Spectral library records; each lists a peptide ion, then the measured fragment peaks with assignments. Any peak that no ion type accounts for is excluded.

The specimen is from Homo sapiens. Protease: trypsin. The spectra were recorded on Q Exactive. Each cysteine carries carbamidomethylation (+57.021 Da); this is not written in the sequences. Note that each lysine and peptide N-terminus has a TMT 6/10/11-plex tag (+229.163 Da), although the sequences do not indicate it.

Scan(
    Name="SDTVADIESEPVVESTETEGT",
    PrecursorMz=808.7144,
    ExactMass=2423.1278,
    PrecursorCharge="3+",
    ions=[(120.0653,6,"y1"),(159.0761,16,"y2-H2O"),(177.0867,3,"y2"),(230.1697,11,"tag ion"),(296.1960,11,"internal PVV"),(314.1336,4,"internal SEP"),(358.1598,3,"internal DIE"),(425.2388,8,"internal EPVV"),(432.2281,16,"b2"),(505.2808,3,"a3"),(515.2666,4,"b3-H2O"),(533.2758,29,"b3"),(604.3492,7,"a4"),(614.3295,3,"b4-H2O"),(632.3439,29,"b4"),(703.3810,17,"b5"),(818.4070,100,"b6"),(931.4900,12,"b7"),(1060.5325,8,"b8"),(1129.5560,6,"b9-H2O"),(1276.6063,5,"b10")]
)
Chance of being right: 0.99

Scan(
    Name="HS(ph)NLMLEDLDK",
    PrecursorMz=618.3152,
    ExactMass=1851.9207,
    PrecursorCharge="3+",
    ions=[(110.0707,9,"imm H"),(215.1382,8,"internal LE-CO"),(230.1691,84,"tag ion"),(243.1327,8,"internal LE"),(275.6490,88,"b3-H3PO4 2+"),(324.6370,58,"b3 2+"),(332.1906,24,"b4-H3PO4 2+"),(367.2270,18,"b1"),(376.2738,100,"y1"),(381.1790,35,"b4 2+"),(436.2479,19,"b2-H3PO4"),(491.3002,53,"y2"),(550.2907,61,"b3-H3PO4"),(604.3838,25,"y3"),(648.2672,13,"b3"),(663.3741,26,"b4-H3PO4"),(719.4100,26,"y4"),(733.3565,11,"a4"),(761.3498,24,"b4"),(794.4139,21,"b5-H3PO4"),(830.4421,7,"y5-H2O"),(848.4501,15,"y5"),(892.3886,12,"b5"),(961.5400,11,"y6")]
)
Chance of being right: 0.99